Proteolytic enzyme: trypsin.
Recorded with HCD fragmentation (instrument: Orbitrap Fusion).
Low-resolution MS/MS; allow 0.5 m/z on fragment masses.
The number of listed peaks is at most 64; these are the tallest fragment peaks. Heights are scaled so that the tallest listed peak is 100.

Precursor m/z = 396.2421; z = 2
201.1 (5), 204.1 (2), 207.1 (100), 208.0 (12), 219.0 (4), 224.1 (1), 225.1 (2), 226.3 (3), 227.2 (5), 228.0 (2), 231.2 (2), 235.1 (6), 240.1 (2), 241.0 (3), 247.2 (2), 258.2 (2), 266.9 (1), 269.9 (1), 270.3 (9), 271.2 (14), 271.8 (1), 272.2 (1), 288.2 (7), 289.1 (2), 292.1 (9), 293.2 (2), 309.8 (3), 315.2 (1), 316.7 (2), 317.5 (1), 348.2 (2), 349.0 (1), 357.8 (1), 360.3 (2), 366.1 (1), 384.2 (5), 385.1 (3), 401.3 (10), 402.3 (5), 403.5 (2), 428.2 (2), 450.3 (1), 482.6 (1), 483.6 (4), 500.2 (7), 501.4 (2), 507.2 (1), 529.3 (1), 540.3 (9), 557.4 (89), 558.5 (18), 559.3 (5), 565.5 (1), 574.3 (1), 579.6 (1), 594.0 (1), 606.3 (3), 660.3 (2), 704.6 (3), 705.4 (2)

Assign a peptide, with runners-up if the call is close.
{"SFGVIIR": "98%"}

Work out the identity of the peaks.
288.2 -> y2 +IR | 401.3 -> y3 +I | 557.4 -> y5 +GV | 704.6 -> y6 +F | 235.1 -> b2 +SF | 292.1 -> b3 +G | 270.3 -> y2-H2O | 271.2 -> y2-NH3 | 540.3 -> y5-NH3 | 207.1 -> a2 | 558.5 -> y5 13C

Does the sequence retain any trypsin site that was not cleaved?
No missed sites.